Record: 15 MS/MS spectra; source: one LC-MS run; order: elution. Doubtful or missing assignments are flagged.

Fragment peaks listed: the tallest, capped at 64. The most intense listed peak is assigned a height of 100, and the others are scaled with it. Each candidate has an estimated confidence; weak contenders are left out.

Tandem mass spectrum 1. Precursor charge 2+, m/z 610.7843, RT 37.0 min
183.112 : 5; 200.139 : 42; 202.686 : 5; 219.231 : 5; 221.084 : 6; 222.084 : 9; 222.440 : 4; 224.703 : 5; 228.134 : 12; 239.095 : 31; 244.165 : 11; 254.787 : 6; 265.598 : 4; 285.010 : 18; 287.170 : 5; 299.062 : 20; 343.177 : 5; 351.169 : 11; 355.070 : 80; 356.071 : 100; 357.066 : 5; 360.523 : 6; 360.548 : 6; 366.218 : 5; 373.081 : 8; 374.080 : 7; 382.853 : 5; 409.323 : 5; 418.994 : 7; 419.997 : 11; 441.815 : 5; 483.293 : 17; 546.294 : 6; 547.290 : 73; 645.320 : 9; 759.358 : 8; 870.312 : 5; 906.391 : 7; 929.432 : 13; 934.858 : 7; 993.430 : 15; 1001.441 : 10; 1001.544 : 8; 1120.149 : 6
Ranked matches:
* NLSM[Oxidation]NGSADAPK (confidence 0.90)
Mods: oxidation on M4
Elemental formula: C48H81N15O20S
Species: Chlorobaculum tepidum
Observed mass: 1219.554 Da
Labelled peaks:
244.17: y2
645.32: y7
759.36: y8
906.39: y9
993.43: y10
228.13: b2
929.43: y10-CH4SO
200.14: a2
287.17: a3

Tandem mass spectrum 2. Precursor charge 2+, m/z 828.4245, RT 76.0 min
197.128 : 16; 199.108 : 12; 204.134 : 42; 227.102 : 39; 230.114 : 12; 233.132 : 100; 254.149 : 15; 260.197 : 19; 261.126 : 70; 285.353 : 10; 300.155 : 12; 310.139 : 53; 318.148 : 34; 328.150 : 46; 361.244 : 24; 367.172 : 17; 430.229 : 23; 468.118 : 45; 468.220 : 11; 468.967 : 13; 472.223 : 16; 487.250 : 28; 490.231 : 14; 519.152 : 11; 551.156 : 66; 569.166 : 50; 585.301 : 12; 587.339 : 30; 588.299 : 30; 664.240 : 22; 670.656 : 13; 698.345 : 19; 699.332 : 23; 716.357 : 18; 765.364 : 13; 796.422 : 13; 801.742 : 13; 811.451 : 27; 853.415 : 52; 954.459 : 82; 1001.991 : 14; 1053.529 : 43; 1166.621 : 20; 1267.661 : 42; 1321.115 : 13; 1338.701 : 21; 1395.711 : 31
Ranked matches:
* M[Oxidation]LGATLVTHQTGPEGK (confidence 0.99)
Mods: oxidation on M1
Elemental formula: C70H118N20O24S
Species: Chlorobaculum tepidum
Observed mass: 1654.834 Da
Labelled peaks:
204.13: y2
430.23: y4
487.25: y5
588.30: y6
716.36: y7
853.42: y8
954.46: y9
1053.53: y10
1166.62: y11
1267.66: y12
1338.70: y13
1395.71: y14
261.13: b2
318.15: b3
490.23: b5
585.30: b11 2+
698.35: y7-H2O
699.33: y7-NH3
197.13: b2-CH4SO
254.15: b3-CH4SO
472.22: b5-H2O
233.13: a2
796.42: parent-CH4SO 2+
199.11: int(PE-CO)
227.10: int(PE)
230.11: int(QT)
367.17: int(THQ)
468.22: int(THQT)

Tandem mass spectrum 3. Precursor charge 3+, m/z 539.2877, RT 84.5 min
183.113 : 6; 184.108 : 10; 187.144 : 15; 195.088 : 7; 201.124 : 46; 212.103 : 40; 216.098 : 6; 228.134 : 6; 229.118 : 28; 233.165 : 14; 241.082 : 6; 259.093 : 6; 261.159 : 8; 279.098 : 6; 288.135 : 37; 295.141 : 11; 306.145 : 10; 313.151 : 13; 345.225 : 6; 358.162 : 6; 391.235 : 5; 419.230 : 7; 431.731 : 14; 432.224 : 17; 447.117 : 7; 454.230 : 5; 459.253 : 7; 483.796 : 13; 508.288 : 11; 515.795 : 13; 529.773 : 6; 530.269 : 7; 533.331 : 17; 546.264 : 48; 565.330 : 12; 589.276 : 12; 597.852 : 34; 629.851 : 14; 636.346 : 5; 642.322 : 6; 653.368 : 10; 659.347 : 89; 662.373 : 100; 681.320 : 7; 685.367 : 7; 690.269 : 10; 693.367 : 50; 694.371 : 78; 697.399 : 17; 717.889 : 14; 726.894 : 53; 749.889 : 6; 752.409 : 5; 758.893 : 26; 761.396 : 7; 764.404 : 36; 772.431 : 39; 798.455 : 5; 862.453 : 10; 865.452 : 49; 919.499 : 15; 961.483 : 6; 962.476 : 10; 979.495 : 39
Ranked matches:
* VEEEVIRPTLAGM[Oxidation]R (confidence 0.99)
Mods: oxidation on M13
Elemental formula: C68H118N20O23S
Species: Chlorobaculum tepidum
Observed mass: 1614.841 Da
Labelled peaks:
761.40: y7
459.25: y8 2+
515.80: y9 2+
565.33: y10 2+
629.85: y11 2+
694.37: y12 2+
758.89: y13 2+
229.12: b2
358.16: b3
697.40: y7-CH4SO
483.80: y9-CH4SO 2+
533.33: y10-CH4SO 2+
597.85: y11-CH4SO 2+
662.37: y12-CH4SO 2+
685.37: y12-H2O 2+
726.89: y13-CH4SO 2+
749.89: y13-H2O 2+
419.23: b7-H2O 2+
201.12: a2
Apparently also in the isolation window: GTFIINGAER (2+), giving b3 306.15, y4 432.22, y5 546.26, y6 659.35, y7 772.43, y8 919.50

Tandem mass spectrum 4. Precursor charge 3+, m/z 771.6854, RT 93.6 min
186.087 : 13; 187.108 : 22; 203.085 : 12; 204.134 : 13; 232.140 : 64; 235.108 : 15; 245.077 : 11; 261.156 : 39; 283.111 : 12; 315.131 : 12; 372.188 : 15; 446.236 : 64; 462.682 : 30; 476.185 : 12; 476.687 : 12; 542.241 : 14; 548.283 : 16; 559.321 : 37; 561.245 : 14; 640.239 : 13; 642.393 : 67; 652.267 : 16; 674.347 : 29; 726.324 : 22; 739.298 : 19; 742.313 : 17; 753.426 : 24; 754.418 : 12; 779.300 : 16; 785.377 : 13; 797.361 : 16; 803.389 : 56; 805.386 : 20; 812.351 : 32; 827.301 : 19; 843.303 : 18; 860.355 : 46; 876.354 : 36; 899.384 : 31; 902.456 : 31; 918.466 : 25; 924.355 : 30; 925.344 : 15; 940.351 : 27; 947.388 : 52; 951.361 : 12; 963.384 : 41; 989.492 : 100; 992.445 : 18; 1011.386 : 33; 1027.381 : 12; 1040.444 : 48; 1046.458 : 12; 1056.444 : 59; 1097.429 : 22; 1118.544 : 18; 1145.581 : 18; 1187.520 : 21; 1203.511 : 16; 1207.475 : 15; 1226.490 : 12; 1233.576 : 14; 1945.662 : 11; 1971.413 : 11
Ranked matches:
* AGYGSGM[Oxidation]GGGTGAGAGVSVEDIGQGGK (confidence 0.90)
Mods: oxidation on M7
Elemental formula: C93H149N29O38S
Species: Chlorobaculum tepidum
Observed mass: 2312.034 Da
Labelled peaks:
204.13: y2
261.16: y3
446.24: y5
559.32: y6
674.35: y7
803.39: y8
902.46: y9
989.49: y10
1145.58: y12
640.24: b7
1097.43: b14
187.11: y2-NH3
372.19: y4-NH3
785.38: y8-H2O
951.36: b12-H2O
1207.48: b16-H2O
186.09: int(GAG)
Apparently also in the isolation window: M[Oxidation]AVSHAEAGADFVSPSDM[Oxidation]MDGR (3+), giving y2 232.14, b5 542.24, y7 827.30, y8 924.36, y9 1011.39, b11 1056.44, b12 1203.51

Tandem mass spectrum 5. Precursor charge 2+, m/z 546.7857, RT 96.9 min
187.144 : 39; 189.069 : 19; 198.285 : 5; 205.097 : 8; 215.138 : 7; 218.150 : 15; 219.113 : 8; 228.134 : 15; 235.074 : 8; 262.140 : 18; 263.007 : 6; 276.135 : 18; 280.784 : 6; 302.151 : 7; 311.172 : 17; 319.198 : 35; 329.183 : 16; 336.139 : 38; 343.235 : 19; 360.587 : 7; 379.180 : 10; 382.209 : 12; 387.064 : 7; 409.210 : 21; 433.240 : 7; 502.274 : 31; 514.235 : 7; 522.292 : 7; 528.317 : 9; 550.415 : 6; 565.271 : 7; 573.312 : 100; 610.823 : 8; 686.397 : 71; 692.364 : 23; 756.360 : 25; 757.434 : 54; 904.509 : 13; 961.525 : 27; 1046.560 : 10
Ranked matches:
* MGFAIAANAAR (confidence 0.99)
Mods: none
Elemental formula: C47H77N15O13S
Species: Chlorobaculum tepidum
Observed mass: 1091.557 Da
Labelled peaks:
502.27: y5
573.31: y6
686.40: y7
757.43: y8
904.51: y9
961.53: y10
189.07: b2
336.14: b3
205.10: int(GF)
219.11: int(FA)
276.14: int(GFA)

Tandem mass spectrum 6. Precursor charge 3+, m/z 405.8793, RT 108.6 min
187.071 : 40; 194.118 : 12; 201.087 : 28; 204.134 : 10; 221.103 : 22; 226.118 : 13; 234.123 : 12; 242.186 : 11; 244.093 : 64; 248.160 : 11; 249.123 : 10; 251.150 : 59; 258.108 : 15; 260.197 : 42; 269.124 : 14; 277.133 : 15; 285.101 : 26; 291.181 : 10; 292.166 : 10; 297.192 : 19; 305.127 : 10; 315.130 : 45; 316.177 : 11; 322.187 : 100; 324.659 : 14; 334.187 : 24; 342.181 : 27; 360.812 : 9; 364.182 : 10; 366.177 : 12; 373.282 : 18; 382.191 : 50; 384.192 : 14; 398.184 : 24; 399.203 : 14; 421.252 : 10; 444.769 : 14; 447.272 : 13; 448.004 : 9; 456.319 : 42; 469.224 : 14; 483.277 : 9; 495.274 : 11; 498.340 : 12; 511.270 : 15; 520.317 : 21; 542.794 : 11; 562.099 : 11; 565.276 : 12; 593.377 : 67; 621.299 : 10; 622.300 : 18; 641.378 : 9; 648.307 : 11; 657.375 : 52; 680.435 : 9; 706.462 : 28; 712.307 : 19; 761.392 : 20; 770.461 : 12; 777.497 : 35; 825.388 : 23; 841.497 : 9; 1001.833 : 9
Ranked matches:
* MGGEAIHM[Oxidation]LLK (confidence 0.90)
Mods: oxidation on M8
Elemental formula: C52H90N14O15S2
Species: Chlorobaculum tepidum
Observed mass: 1214.616 Da
Labelled peaks:
260.20: y2
373.28: y3
520.32: y4
657.38: y5
770.46: y6
841.50: y7
421.25: y7 2+
542.79: y10 2+
242.19: y2-H2O
456.32: y4-CH4SO
593.38: y5-CH4SO
706.46: y6-CH4SO
777.50: y7-CH4SO

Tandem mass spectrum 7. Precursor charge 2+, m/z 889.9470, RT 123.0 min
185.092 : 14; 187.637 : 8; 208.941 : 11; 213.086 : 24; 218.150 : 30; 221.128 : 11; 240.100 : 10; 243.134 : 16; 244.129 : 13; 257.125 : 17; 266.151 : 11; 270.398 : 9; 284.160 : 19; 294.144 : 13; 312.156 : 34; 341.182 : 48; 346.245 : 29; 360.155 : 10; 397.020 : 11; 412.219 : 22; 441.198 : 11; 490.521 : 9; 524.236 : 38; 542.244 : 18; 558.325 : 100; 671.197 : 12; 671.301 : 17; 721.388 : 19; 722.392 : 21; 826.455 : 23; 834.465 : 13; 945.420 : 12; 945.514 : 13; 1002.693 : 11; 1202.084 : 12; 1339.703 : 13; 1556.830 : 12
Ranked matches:
* [Gln->pyro-Glu]-QSIETFQQLYPDKAK (confidence 0.90)
Mods: cyclisation to pyroglutamate on the N-terminus
Elemental formula: C81H123N19O26
Species: Chlorobaculum tepidum
Observed mass: 1777.879 Da
Labelled peaks:
218.15: y2
346.25: y3
558.33: y5
721.39: y6
834.47: y7
312.16: b3
441.20: b4
542.24: b5
294.14: b3-H2O
524.24: b5-H2O
671.30: b6-H2O
284.16: a3
185.09: int(PD-CO)
213.09: int(PD)
243.13: int(IE)
244.13: int(DK)
257.13: int(QQ)
341.18: int(PDK)
412.22: int(PDKA)

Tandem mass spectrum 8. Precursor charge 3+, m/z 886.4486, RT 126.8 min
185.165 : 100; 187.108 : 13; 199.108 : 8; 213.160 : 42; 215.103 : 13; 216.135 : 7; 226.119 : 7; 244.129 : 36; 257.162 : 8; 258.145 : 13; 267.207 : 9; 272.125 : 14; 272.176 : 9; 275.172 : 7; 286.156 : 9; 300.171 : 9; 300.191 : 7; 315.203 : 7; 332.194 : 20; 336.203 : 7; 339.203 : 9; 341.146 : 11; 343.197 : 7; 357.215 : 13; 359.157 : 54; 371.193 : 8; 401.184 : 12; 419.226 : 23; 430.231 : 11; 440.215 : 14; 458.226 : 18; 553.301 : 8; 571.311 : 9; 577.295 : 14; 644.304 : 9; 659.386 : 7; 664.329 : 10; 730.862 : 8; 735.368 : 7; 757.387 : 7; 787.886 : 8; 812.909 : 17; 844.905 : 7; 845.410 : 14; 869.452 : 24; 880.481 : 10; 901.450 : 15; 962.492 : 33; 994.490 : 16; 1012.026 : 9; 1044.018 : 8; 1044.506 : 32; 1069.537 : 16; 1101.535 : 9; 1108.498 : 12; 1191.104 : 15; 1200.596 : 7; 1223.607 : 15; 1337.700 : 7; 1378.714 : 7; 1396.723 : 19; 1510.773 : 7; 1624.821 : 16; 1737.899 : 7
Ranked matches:
* LVSGVDVWLNNPVRPM[Oxidation]EASGTSGQK (confidence 0.99)
Mods: oxidation on M16
Elemental formula: C114H185N33O38S
Species: Chlorobaculum tepidum
Observed mass: 2656.324 Da
Labelled peaks:
275.17: y2
332.19: y3
419.23: y4
577.30: y6
664.33: y7
735.37: y8
1108.50: y11
730.86: y14 2+
787.89: y15 2+
844.91: y16 2+
901.45: y17 2+
994.49: y18 2+
1044.02: y19 2+
1101.54: y20 2+
213.16: b2
300.19: b3
357.22: b4
571.31: b6
1069.54: b20 2+
257.16: y2-H2O
258.15: y2-NH3
1044.51: y11-CH4SO
1200.60: y12-CH4SO
1396.72: y14-CH4SO
1510.77: y15-CH4SO
812.91: y16-CH4SO 2+
1737.90: y17-CH4SO
869.45: y17-CH4SO 2+
962.49: y18-CH4SO 2+
1012.03: y19-CH4SO 2+
339.20: b4-H2O
553.30: b6-H2O
185.17: a2
187.11: int(VS)
215.10: int(VD)
226.12: int(VSG-H2O)
244.13: int(VSG)
272.13: int(GVD)
272.18: int(WL-CO)
286.16: int(VW)
300.17: int(WL)
343.20: int(VSGV)
359.16: int(SGVD)
371.19: int(GVDV)
401.18: int(DVW)
845.41: y16 2+ isotope

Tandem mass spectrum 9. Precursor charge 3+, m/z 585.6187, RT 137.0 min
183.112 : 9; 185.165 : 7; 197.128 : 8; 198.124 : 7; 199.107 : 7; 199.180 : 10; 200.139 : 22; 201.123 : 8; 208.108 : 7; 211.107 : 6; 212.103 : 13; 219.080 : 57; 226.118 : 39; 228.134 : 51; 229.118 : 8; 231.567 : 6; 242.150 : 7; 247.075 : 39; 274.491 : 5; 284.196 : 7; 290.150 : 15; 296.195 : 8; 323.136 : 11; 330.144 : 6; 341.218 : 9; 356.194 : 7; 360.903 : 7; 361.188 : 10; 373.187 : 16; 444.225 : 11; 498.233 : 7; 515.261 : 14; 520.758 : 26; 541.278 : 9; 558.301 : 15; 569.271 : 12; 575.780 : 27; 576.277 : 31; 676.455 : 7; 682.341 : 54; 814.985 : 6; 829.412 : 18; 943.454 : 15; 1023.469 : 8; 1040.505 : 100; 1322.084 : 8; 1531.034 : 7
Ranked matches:
* DMLNIQPNFPSHWR (confidence 0.90)
Mods: none
Elemental formula: C79H115N23O21S
Species: Chlorobaculum tepidum
Observed mass: 1753.834 Da
Labelled peaks:
682.34: y5
829.41: y6
943.45: y7
1040.51: y8
520.76: y8 2+
247.08: b2
575.78: y9-H2O 2+
576.28: y9-NH3 2+
569.27: b5-H2O
219.08: a2
198.12: int(QP-CO)
200.14: int(LN-CO)
212.10: int(PN)
226.12: int(QP)
228.13: int(LN)
242.15: int(IQ)
341.22: int(LNI)
356.19: int(NIQ)

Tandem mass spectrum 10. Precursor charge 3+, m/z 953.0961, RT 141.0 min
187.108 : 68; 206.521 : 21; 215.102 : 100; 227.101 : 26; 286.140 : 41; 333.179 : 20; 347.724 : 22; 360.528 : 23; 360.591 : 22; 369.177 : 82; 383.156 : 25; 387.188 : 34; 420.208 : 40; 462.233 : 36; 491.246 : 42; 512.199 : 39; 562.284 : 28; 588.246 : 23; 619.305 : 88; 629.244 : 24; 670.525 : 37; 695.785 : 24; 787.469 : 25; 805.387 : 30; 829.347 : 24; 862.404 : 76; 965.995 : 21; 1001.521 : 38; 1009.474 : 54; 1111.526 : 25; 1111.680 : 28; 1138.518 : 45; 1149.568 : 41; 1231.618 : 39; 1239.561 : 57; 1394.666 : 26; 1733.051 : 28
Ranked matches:
* DVATITDGPEEVNNYTEFGWGAASGEK (confidence 0.99)
Mods: none
Elemental formula: C124H181N31O47
Species: Chlorobaculum tepidum
Observed mass: 2856.266 Da
Labelled peaks:
333.18: y3
420.21: y4
491.25: y5
562.28: y6
619.31: y7
805.39: y8
862.40: y9
1009.47: y10
1138.52: y11
1239.56: y12
215.10: b2
286.14: b3
387.19: b4
369.18: b4-H2O
187.11: a2
227.10: int(PE)

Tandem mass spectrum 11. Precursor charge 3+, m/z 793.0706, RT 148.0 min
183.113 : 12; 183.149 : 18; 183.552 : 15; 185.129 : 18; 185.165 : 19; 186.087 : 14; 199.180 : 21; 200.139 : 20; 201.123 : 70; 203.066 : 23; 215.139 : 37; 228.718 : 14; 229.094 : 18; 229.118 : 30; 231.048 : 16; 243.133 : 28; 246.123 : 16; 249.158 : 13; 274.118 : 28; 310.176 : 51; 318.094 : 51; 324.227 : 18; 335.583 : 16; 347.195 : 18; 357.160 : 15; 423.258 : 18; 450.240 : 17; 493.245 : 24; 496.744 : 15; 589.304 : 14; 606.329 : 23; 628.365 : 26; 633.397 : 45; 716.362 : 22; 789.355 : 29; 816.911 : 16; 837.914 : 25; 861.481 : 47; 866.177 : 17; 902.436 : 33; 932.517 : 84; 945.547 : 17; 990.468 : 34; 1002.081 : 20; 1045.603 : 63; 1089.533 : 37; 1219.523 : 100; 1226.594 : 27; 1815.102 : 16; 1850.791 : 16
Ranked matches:
* WSDKGSAGISDDILANNPLIYK (confidence 0.90)
Mods: none
Elemental formula: C106H165N27O35
Species: Chlorobaculum tepidum
Observed mass: 2376.190 Da
Labelled peaks:
310.18: y2
423.26: y3
633.40: y5
861.48: y7
932.52: y8
1045.60: y9
274.12: b2
789.36: b8
902.44: b9
1219.52: b12
246.12: a2
318.09: int(SDD)
324.23: int(PLI)

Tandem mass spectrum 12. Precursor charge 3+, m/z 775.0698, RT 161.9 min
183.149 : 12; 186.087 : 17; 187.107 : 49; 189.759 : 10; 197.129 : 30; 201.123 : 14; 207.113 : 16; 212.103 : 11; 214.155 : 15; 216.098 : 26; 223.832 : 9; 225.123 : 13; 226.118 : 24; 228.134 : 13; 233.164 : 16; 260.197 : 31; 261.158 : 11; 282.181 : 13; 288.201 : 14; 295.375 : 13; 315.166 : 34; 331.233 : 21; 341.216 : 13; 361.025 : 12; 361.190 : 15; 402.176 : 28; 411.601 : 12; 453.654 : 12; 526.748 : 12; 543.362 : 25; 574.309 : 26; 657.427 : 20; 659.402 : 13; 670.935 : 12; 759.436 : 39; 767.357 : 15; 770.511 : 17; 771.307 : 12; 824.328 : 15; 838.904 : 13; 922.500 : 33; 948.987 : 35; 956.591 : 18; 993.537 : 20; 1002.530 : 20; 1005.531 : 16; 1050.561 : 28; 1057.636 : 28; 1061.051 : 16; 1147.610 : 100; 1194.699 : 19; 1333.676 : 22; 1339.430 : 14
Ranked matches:
* SVQLDENNASAHTWLAAALALK (confidence 0.90)
* TNWLIAYQGEPGAYSEIAALR (confidence 0.05)
Mods: none
Elemental formula: C102H163N29O33
Species: Chlorobaculum tepidum
Observed mass: 2322.188 Da
Labelled peaks for the first candidate:
260.20: y2
331.23: y3
657.43: y7
770.51: y8
956.59: y9
1057.64: y10
1194.70: y11
187.11: b2
315.17: b3
341.22: int(VQL)

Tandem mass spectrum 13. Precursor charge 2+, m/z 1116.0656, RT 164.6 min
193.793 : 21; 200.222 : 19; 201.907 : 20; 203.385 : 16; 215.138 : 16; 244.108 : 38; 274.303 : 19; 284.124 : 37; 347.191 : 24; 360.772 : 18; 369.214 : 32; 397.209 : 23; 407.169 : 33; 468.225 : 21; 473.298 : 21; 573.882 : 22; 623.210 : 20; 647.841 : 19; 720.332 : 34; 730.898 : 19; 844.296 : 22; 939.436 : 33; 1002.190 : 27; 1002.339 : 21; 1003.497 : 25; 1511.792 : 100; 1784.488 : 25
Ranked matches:
* ELWGYAPGEILGNEELIAEK (confidence 0.60)
* something else (confidence 0.40)
Observed mass: 2230.117 Da
Labelled peaks:
347.19: y3
1511.79: y14
720.33: b6
468.23: b4-H2O
215.14: a2
284.12: int(PGE)
397.21: int(PGEI)
407.17: int(WGY)

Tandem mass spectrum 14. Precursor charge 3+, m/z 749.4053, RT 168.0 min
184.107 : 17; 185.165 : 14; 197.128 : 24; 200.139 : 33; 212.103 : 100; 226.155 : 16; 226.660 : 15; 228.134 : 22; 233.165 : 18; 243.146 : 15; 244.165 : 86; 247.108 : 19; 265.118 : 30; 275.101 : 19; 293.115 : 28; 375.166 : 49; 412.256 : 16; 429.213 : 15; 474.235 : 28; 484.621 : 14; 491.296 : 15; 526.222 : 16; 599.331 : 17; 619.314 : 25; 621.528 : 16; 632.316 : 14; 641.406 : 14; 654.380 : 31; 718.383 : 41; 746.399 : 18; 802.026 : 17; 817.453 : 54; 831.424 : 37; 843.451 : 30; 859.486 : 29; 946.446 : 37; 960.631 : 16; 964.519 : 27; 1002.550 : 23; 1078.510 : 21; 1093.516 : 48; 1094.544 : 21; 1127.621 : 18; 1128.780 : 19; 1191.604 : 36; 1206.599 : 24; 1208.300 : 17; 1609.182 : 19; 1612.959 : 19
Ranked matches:
* LFNKWGIPVPNYVVIM[Oxidation]DPK (confidence 0.90)
Mods: oxidation on M16
Elemental formula: C108H164N24O26S
Species: Chlorobaculum tepidum
Observed mass: 2245.194 Da
Labelled peaks:
244.17: y2
619.31: y5
718.38: y6
817.45: y7
1094.54: y9
1191.60: y10
746.40: b6
859.49: b7
226.16: y2-H2O
654.38: y6-CH4SO
243.15: b2-H2O
233.17: a2
375.17: int(PNY)
474.24: int(VPNY)

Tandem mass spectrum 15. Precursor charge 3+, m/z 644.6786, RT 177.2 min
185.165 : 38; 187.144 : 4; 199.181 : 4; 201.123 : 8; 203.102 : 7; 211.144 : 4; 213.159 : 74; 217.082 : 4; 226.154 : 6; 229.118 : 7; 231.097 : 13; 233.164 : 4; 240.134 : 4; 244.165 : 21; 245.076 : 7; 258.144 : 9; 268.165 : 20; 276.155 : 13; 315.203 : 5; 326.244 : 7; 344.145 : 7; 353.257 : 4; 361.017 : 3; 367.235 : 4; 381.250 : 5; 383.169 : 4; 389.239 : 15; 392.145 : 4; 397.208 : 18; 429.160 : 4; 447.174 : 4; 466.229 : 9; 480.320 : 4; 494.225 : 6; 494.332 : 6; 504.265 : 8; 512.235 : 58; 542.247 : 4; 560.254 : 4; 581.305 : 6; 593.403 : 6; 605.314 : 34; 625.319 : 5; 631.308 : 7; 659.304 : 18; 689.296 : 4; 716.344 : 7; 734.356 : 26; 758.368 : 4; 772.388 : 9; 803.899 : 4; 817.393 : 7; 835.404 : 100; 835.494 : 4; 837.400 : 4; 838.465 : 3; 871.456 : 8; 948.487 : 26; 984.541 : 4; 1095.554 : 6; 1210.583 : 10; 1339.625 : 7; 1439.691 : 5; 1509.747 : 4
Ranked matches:
* VLIPAVEDFITETDLEK (confidence 0.99)
Mods: none
Elemental formula: C88H142N18O30
Species: Chlorobaculum tepidum
Observed mass: 1931.014 Da
Labelled peaks:
276.16: y2
389.24: y3
504.27: y4
605.31: y5
734.36: y6
835.40: y7
948.49: y8
1095.55: y9
1210.58: y10
1339.63: y11
803.90: y14 2+
213.16: b2
326.24: b3
494.33: b5
593.40: b6
984.54: b9
258.14: y2-H2O
716.34: y6-H2O
817.39: y7-H2O
185.17: a2
201.12: int(VE-CO)
203.10: int(TE-CO)
211.14: int(IP)
217.08: int(TD)
229.12: int(VE)
231.10: int(TE)
245.08: int(ED)
268.17: int(PAV)
344.15: int(VED)
381.25: int(IPAV)
392.15: int(EDF)
397.21: int(PAVE)
447.17: int(TETD)
512.24: int(PAVED)
659.30: int(PAVEDF)

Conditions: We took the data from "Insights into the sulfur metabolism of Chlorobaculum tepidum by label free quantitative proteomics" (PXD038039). Species of origin: Chlorobaculum tepidum TLS. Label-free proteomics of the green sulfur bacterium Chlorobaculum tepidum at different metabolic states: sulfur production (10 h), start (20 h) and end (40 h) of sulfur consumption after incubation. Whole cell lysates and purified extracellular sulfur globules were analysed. Recorded for this sample: material: whole cell lysate; time: 40 hours post incubation. enzyme=trypsin. Fragmentation: HCD.